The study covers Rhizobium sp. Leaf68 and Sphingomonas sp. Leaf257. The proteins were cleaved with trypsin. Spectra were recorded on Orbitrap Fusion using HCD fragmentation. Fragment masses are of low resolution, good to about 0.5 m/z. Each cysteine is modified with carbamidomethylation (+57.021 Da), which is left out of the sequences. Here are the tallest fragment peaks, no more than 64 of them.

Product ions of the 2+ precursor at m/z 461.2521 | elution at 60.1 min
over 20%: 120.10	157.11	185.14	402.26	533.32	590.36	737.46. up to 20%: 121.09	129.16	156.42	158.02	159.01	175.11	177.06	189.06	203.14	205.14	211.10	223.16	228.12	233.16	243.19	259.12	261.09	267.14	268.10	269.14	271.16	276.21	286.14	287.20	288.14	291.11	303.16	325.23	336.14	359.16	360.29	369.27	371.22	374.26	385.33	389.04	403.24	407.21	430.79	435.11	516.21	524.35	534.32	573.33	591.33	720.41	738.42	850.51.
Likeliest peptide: ALFGMVQR - almost certain, 99%
Modified residues: none
Molecular formula: C41H68N12O10S
Monoisotopic mass: 920.4902 Da
Bonds covered: 6 of 7
Source protein: L,D-transpeptidase family protein (N4G62_00290, A0ABU5LKL5)
Measured neutral mass: 920.490 Da
Residues whose order the peaks leave open: A1-L2
Annotation: 175.11 y1 | 303.16 y2 | 402.26 y3 | 533.32 y4 | 590.36 y5 | 737.46 y6 | 369.27 y6²⁺ | 185.14 b2 | 286.14 y2-NH3 | 385.33 y3-NH3 | 573.33 y5-NH3 | 720.41 y6-NH3 | 157.11 a2 | 120.10 Imm-F | 403.24 y3 isotope | 534.32 y4 isotope | 591.33 y5 isotope | 738.42 y6 isotope